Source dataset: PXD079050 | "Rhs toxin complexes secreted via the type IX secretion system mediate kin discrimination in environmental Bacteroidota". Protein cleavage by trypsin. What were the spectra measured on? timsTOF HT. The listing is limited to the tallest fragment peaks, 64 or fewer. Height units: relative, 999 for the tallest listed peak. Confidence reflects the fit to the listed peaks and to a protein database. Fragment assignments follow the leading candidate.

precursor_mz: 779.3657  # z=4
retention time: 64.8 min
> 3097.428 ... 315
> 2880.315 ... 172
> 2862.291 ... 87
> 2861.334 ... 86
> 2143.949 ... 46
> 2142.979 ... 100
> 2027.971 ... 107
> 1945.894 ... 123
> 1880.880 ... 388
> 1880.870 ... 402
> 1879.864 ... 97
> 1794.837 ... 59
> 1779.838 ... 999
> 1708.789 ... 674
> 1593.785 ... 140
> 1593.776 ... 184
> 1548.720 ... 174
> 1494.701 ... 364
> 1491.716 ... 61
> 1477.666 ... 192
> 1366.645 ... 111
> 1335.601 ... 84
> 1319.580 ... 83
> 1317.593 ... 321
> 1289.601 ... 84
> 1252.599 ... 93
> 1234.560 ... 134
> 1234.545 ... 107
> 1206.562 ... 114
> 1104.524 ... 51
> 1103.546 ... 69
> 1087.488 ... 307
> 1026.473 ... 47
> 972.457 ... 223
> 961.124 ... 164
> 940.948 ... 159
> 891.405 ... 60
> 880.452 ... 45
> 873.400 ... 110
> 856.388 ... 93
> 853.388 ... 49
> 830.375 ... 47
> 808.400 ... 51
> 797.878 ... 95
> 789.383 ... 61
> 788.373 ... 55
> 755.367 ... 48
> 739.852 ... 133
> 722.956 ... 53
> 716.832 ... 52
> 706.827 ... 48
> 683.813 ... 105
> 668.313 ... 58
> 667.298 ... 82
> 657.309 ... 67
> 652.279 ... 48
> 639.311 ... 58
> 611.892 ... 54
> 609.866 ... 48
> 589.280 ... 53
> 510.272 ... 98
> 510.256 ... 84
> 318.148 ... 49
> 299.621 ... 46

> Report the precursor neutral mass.
Applying (m/z − 1.00728) × 4 yields 3113.434 Da.

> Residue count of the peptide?
26 residues in total.

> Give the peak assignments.
510.272 is y(4)+; 639.311 is y(5)+ +E; 880.452 is y(7)+ +QL; 1104.524 is y(9)+ +HS; 1366.645 is y(11)+ +DF; 683.813 is y(11)++; 1494.701 is y(12)+ +Q; 1593.776 is y(13)+ +V; 1708.789 is y(14)+ +D; 1779.838 is y(15)+ +A; 1880.880 is y(16)+ +T; 940.948 is y(16)++; 2027.971 is y(17)+ +F; 2142.979 is y(18)+ +D; 2880.315 is y(24)+; 657.309 is b(5)+; 873.400 is b(7)+ +SE; 972.457 is b(8)+ +V; 1087.488 is b(9)+ +D; 1234.545 is b(10)+ +F; 1335.601 is b(11)+ +T; 668.313 is b(11)++; 1477.666 is y(12)-NH3+; 788.373 is y(13)-H2O++; 1289.601 is y(22)-NH3++; 2862.291 is y(24)-H2O+; 1317.593 is b(11)-H2O+; 1206.562 is a(10)+

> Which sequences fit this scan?
SFWVHSEVDFTADVQDFHSQLEPHEK, 99%

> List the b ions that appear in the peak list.
b5, b7, b8, b9, b10 and b11.